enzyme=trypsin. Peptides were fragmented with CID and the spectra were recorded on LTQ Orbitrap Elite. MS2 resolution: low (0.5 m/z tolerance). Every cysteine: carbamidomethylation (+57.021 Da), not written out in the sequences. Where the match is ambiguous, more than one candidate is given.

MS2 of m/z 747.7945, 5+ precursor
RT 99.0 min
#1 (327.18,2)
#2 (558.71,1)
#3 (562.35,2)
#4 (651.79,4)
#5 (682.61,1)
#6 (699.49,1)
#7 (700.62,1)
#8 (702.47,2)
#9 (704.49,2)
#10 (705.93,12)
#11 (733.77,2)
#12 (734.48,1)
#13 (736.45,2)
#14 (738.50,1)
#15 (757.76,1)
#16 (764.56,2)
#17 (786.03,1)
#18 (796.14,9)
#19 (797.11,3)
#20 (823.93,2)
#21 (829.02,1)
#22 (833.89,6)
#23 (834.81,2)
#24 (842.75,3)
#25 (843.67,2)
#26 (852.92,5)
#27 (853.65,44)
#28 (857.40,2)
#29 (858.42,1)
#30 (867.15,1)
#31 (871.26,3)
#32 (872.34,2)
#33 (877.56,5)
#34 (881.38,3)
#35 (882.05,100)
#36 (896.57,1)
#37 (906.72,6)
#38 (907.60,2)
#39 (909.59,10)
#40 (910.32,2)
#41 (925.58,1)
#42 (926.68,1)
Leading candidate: LVNPEELKQDAIDAVEQHGIVFIDEIDKICKR (90%)
PTMs: only the fixed ones; Molecular formula: C164H268N44O53S; Monoisotopic mass: 3733.9349 Da; Precursor error: +0.3 ppm; Explained intensity: 21%; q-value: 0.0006; Precursor neutral mass: 3733.936 Da
Labelled peaks: {"796.14": "y20 3+", "853.65": "y14 2+"}